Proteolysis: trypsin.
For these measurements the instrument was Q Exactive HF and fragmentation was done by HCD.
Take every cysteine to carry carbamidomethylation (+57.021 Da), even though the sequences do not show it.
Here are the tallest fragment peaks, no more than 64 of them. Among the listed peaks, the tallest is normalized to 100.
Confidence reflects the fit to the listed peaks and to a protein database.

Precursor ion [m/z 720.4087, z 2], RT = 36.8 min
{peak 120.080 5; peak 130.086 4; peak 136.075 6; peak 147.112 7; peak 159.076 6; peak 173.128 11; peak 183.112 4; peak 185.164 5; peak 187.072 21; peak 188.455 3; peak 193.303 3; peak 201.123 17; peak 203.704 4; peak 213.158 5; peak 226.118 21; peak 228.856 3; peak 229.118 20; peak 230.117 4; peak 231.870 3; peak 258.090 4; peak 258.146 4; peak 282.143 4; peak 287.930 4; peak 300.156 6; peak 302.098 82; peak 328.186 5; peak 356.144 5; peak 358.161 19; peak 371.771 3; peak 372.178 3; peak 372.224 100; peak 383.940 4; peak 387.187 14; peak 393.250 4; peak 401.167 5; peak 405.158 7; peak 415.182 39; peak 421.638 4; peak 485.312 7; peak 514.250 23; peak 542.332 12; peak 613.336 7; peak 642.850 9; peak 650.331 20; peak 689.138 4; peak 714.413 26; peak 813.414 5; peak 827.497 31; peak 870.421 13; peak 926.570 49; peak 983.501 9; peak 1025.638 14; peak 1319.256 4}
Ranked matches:
1) DADLVVITAGLPQK [0.99]
Theoretical neutral mass: 1438.8031 Da; Share of listed intensity explained: 74%; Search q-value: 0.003; Order not fixed by the main ion series: D1-A2, T8-A9, P12-Q13
Interpreted peaks: 372.224 is y3, 302.098 is b3, 926.570 is y9, 415.182 is b4, 827.497 is y8, 714.413 is y7, 514.250 is b5, 226.118 is internal PQ, 187.072 is b2, 229.118 is internal DL, 201.123 is internal DL-CO, 1025.638 is y10, 387.187 is a4, 542.332 is y5, 485.312 is y4, 147.112 is y1, 159.076 is a2, 300.156 is internal ADL, 328.186 is internal DLV, 213.158 is internal LV, 185.164 is internal LV-CO, 130.086 is y1-NH3, 258.146 is y2-NH3